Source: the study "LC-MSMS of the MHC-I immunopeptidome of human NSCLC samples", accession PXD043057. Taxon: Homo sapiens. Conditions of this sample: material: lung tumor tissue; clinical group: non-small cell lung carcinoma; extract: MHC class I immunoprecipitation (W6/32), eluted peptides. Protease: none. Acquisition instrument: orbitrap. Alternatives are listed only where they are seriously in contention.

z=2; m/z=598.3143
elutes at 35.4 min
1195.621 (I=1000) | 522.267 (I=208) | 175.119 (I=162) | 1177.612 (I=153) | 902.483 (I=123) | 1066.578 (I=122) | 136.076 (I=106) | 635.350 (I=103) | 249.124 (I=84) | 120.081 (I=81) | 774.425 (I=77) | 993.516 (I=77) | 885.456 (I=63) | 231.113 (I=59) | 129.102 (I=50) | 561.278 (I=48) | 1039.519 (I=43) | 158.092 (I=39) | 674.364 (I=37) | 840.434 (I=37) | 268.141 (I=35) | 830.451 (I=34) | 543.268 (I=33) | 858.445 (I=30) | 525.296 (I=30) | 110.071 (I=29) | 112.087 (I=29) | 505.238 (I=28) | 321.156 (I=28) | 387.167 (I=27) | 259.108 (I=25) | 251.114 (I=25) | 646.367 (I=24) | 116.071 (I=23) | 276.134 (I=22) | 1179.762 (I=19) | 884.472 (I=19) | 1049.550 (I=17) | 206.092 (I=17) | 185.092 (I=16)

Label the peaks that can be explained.
y1 +R 175.119
y4 +PSY 522.267
y5 +L 635.350
y8 +FQR 1066.578
b4 561.278
b5 +L 674.364
b7 +PS 858.445
y1-NH3 158.092
y2-NH3 321.156
y4-NH3 505.238
y6-NH3 774.425
y7-NH3 902.483
y8-NH3 1049.550
b2-H2O 259.108
b3-H2O 387.167
b4-H2O 543.268
b7-H2O 840.434
a2 249.124
a5 646.367
a7 830.451
precursor 1195.621
int. PS 185.092
int. FQ 276.134
imm. R-NH3 112.087
imm. F 120.081
imm. Y 136.076

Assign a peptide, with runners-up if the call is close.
{"EFQRLPSYR": 0.99}

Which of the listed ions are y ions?
y1, y4, y5 and y8.

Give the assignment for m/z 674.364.
Peak m/z 674.364 -> b5: the first 5 residues (EFQRL), charge 1+.